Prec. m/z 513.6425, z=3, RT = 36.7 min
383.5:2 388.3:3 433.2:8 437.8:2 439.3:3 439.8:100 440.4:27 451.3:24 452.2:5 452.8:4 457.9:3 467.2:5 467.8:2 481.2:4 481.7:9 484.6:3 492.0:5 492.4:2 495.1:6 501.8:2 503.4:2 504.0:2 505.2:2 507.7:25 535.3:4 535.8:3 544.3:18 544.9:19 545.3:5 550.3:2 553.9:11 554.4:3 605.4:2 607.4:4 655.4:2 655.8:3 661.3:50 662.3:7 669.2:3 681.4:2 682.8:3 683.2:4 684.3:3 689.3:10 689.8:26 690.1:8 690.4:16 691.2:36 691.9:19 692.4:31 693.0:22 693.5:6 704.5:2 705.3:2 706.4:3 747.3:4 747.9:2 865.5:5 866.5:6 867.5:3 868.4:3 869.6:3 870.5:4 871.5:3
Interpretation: [TMTpro]-QLQEERK[TMTpro], about even / [TMTpro]-QEVSSPRK[TMTpro], less likely
Fragment matches under the best match:
p-H2O 3+ 507.7
y(1) 451.3
b(6) 2+ or y(6)-H2O 2+ 544.9
y(6) 2+ 553.9
y(4) 865.5
y(1) isotope 452.2
y(2) 607.4

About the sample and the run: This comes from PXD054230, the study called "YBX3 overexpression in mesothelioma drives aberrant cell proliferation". The biological source of the sample is Homo sapiens. Sample conditions: material: cultured cells; mixed conditions: mesothelioma patient-derived cell lines 7T, 8T, 13T and healthy primary control cells. Protease: trypsin. For these measurements the instrument was Orbitrap Fusion Lumos and fragmentation was done by CID. Fragments were measured at unit resolution, so match them within 0.5 m/z.